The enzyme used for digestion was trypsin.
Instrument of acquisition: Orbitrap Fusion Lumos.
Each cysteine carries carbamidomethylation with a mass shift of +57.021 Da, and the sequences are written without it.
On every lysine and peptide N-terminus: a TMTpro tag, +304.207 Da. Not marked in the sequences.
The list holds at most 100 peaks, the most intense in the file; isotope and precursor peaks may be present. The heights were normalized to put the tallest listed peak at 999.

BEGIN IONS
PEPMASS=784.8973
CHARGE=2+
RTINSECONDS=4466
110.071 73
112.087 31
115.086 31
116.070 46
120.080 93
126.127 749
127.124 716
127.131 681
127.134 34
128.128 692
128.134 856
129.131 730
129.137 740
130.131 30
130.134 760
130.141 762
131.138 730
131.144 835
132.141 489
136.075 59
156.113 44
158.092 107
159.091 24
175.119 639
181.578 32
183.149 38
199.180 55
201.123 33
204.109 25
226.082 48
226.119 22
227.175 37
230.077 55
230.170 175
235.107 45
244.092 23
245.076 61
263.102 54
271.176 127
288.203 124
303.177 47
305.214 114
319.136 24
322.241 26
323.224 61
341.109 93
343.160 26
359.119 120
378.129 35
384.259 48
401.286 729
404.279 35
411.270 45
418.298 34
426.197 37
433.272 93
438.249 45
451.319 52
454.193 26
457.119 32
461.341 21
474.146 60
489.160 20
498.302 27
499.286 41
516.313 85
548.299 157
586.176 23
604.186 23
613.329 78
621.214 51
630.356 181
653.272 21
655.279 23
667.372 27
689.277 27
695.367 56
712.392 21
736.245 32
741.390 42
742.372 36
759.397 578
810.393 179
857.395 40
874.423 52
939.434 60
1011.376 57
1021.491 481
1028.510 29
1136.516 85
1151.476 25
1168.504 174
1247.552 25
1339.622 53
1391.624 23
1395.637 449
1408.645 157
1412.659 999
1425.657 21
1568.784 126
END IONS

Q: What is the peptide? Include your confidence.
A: QDFDENDILR
Certainty: 0.99

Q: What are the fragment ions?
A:
  112.087 immonium R-17
  120.080 immonium F
  126.127 reporter ion
  127.124 reporter ion
  127.131 reporter ion
  127.134 reporter ion
  128.128 reporter ion
  128.134 reporter ion
  129.131 reporter ion
  129.137 reporter ion
  130.131 reporter ion
  130.134 reporter ion
  130.141 reporter ion
  131.138 reporter ion
  131.144 reporter ion
  132.141 reporter ion
  158.092 y1-17
  175.119 y1
  199.180 internal-IL-28
  226.082 internal-EN-18
  227.175 internal-IL
  230.077 internal-ND
  235.107 internal-DF-28
  244.092 internal-EN
  245.076 internal-DE
  263.102 internal-DF
  271.176 y2-17
  288.203 y2
  305.214 intact tag
  341.109 internal-DEN-18
  343.160 internal-NDI
  359.119 internal-DEN
  378.129 internal-DFD
  384.259 y3-17
  401.286 y3
  433.272 b1
  474.146 internal-DEND
  498.302 y4-18
  499.286 y4-17
  516.313 y4
  548.299 b2
  613.329 y5-17
  630.356 y5
  667.372 a3
  695.367 b3
  741.390 y6-18
  742.372 y6-17
  759.397 y6
  810.393 b4
  857.395 y7-17
  874.423 y7
  939.434 b5
  1021.491 y8
  1136.516 y9
  1151.476 b7-17
  1168.504 b7
  1568.784 p